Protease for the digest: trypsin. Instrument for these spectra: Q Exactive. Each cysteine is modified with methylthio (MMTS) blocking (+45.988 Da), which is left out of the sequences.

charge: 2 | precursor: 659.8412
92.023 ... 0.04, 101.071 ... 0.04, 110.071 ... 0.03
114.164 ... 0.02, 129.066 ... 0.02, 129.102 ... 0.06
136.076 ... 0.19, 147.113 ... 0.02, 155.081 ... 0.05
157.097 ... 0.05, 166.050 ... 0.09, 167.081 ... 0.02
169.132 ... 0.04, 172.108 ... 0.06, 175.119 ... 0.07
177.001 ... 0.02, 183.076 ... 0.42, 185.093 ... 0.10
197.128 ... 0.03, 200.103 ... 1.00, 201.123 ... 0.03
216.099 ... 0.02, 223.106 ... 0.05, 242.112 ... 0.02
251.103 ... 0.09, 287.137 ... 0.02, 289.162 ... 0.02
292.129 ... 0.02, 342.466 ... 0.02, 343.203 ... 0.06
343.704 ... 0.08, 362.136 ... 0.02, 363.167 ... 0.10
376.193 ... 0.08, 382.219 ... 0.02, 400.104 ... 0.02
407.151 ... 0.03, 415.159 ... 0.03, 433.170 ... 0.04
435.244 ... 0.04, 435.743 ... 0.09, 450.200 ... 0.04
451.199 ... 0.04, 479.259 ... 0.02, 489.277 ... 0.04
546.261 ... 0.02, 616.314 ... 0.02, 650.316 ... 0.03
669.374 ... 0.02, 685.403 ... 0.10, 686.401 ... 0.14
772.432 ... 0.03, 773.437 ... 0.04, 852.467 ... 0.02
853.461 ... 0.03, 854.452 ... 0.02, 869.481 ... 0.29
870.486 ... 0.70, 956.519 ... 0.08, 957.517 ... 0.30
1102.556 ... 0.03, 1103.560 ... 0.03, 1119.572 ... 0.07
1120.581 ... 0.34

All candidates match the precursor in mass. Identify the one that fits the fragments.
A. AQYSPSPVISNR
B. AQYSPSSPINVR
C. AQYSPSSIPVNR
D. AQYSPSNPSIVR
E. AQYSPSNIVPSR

A, sequence AQYSPSPVISNR. b and y ions matched in the spectrum: 14 for A, 11 for B, 12 for C, 11 for D and 11 for E.

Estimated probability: 99%
Peak assignments: immonium Q (101.07) | immonium Y (136.08) | internal SP-CO (157.10) | internal SP-H2O (167.08) | internal PV-CO (169.13) | a2 (172.11) | y1 (175.12) | b2-NH3 (183.08) | internal SP (185.09) | internal PV (197.13) | b2 (200.10) | internal IS (201.12) | internal YS-CO (223.11) | internal YS (251.10) | y2 (289.16) | internal QY (292.13) | y6 2+ (343.20) | b3 (363.17) | y3 (376.19) | b4-NH3 (433.17) | y8 2+ (435.24) | b4 (450.20) | y4 (489.28) | y6 (685.40) | y7 (772.43) | y8-NH3 (852.47) | y8 (869.48) | y9 (956.52) | y10-NH3 (1102.56) | y10-NH3 isotope (1103.56) | y10 (1119.57)